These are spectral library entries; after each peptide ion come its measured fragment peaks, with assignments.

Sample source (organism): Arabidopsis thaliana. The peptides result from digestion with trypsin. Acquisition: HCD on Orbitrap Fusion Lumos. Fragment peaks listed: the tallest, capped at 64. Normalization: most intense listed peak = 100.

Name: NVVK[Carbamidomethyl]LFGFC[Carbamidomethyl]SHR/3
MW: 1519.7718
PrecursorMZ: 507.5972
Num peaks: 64
133.0430 5 imm C(cam)
136.0756 15
141.1022 14
169.0970 14
175.1188 13 y1
185.1647 4
186.1235 100 a2
187.1074 15
188.1026 7
214.1184 24 b2
215.1024 5
216.0977 5
233.1646 7 LF-CO internal
261.1596 8 LF internal
268.1654 17
280.1237 10 y4^2
285.1920 6 a3
312.1777 6 y2
313.1864 5 b3
327.2025 7
353.6579 7 y5^2
382.1689 8 y6^2
391.2339 4
398.2761 6 VK[Carbamidomethyl]L internal
399.2097 27 y3
406.1867 4
421.6874 4
439.8888 6
450.7522 4
455.7031 7 y7^2
467.2350 5
469.5837 5 y11^3
471.2216 4
472.9117 15
474.2709 4
481.5750 4
482.2435 4
490.3024 5
501.9228 4 precursor-NH3^3
512.2451 5 y8^2
550.2620 16
553.2555 9
559.2404 44 y4
604.8033 28 y9^2
609.7953 5
611.3875 10 b5
616.4030 8
650.8170 4
654.3375 80 y10^2
659.3297 9
679.3045 13
687.4399 6
700.3507 6
703.8718 8 y11^2
706.3089 11 y5
708.8640 7
716.3185 12
763.3303 34 y6
801.4819 17
815.4774 8 b7
842.3678 18
910.3985 32 y7
941.4356 7
1023.4821 27 y8
Est. probability: 90%